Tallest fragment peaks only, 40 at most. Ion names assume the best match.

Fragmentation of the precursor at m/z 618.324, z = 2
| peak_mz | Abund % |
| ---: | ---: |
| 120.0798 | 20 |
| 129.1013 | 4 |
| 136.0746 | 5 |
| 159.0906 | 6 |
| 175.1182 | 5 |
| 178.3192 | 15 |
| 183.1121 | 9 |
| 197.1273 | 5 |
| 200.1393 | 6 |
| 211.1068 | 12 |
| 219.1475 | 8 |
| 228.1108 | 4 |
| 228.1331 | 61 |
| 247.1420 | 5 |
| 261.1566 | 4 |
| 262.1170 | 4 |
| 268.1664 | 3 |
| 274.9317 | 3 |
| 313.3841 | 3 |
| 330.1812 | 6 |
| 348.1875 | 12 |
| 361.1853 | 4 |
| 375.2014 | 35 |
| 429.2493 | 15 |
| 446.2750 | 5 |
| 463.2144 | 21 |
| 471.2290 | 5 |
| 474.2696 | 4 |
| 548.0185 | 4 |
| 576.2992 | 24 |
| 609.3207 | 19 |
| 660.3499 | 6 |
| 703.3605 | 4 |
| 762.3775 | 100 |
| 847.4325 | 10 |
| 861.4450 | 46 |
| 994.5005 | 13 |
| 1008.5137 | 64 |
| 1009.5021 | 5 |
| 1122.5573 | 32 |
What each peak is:
y2 +NK	261.16
y3 +S	348.19
y4 +D	463.21
y5 +I	576.30
y6 +W	762.38
y7 +V	861.45
y8 +F	1008.51
y9 +N	1122.56
b2 +IN	228.13
b3 +F	375.20
b4 +V	474.27
b5 +W	660.35
y1-H2O	129.10
b2-NH3	211.11
a2	200.14
a4	446.28
precursor-H2O 2+	609.32
internal-FV-CO	219.15
internal-FV	247.14
internal-NF	262.12
internal-NFV	361.19
imm(F)	120.08
imm(W)	159.09
Proposed peptide: INFVWIDSNK, high, 99%
PTMs: none
Explained intensity: 81%
Backbone bonds with an ion: 8 of 9
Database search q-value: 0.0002
Stretches of unproven order: N9-K10

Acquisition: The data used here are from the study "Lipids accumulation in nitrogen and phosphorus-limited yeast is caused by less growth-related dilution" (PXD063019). Organisms in this study: Yarrowia lipolytica and Rhodotorula toruloides. Sample conditions: strain: IFO0880; material: cells; method: label-free data-dependent acquisition, Orbitrap Fusion Lumos. Protein cleavage by trypsin. Fragmentation type: HCD.